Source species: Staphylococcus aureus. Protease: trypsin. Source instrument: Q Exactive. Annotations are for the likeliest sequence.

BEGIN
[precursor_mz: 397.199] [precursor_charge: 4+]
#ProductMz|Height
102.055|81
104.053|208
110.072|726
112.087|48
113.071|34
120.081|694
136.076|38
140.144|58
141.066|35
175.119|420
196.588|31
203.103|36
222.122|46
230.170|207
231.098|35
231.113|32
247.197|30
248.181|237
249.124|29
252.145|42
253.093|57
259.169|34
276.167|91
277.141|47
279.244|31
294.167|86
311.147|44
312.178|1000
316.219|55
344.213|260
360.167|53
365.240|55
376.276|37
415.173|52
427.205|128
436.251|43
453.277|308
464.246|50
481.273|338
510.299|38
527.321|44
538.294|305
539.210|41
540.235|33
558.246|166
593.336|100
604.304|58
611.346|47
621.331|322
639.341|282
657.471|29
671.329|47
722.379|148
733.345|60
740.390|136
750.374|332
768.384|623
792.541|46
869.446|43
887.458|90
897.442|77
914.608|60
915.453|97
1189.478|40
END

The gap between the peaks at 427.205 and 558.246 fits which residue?
A gap of 131.041 fits methionine (M), residue mass 131.040.

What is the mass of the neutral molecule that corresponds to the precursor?
Subtract 1.00728 from the m/z and multiply the result by 4: 1584.767 Da.

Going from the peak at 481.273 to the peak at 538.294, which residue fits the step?
The gap comes to 57.021. The residue that fits is glycine (G), residue mass 57.021.

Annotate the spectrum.
y1 at 175.119, y2 at 312.178, y3 at 427.205, y4 at 558.246, y5 at 671.329, b1 at 344.213, b2 at 481.273, b3 at 538.294, b4 at 639.341, b5 at 768.384, b6 at 915.453, y2-H2O at 294.167, y4-H2O at 540.235, b2-NH3 at 464.246, b4-H2O at 621.331, b5-H2O at 750.374, b6-H2O at 897.442, a1 at 316.219, a2 at 453.277, a3 at 510.299, a4 at 611.346, a5 at 740.390, a6 at 887.458, int. TE-CO at 203.103, int. TE at 231.098, int. DH at 253.093, imm. E at 102.055, imm. M at 104.053, imm. H at 110.072, imm. R-NH3 at 112.087, imm. F at 120.081, cleaved tag at 230.170

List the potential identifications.
[TMT6plex]-NHGTEFLMDHR (confident, 99%)

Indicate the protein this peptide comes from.
Asparagine--tRNA ligase (asnS, P67571), residues 107 to 117.

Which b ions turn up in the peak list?
b1, b2, b3, b4, b5 and b6.